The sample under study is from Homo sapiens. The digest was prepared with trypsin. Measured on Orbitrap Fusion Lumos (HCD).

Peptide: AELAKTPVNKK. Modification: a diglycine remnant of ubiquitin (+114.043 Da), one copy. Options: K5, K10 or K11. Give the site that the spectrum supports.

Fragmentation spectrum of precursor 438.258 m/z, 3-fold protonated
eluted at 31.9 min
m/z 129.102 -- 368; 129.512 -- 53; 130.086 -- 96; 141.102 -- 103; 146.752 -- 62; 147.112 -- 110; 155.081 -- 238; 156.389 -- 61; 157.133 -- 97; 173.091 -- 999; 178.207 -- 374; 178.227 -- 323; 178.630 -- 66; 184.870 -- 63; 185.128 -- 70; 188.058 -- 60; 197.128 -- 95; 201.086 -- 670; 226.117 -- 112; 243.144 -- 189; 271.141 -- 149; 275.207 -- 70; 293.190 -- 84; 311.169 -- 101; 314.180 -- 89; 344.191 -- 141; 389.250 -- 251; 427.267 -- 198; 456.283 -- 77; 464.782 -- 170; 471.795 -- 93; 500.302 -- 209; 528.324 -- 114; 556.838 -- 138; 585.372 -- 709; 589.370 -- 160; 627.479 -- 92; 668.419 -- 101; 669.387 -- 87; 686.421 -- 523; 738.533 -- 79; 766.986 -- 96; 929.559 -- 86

The assignment to K5 agrees with b5(2+) at 314.180, y5 at 585.372 and y6 at 686.421, while the assignment to K10 does not. Fits K5, not K11: y1 at 147.112, y5 at 585.372 and y6 at 686.421. K5 is the modified position, so the peptide reads AELAK(gg)TPVNKK.

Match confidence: very high, 99%
Labelled peaks: {"129.102": "y1-H2O", "130.086": "y1-NH3", "147.112": "y1", "157.133": "internal LA-CO", "173.091": "a2", "185.128": "internal LA", "197.128": "internal PV", "201.086": "b2", "243.144": "internal NK", "275.207": "y2", "293.190": "y5(2+)", "311.169": "internal PVN", "314.180": "b5(2+)", "344.191": "internal K(gg)T", "389.250": "y3", "427.267": "internal LAK(gg)", "464.782": "y7(2+)", "500.302": "y8(2+)", "556.838": "y9(2+)", "585.372": "y5", "668.419": "y6-H2O", "669.387": "y6-NH3", "686.421": "y6"}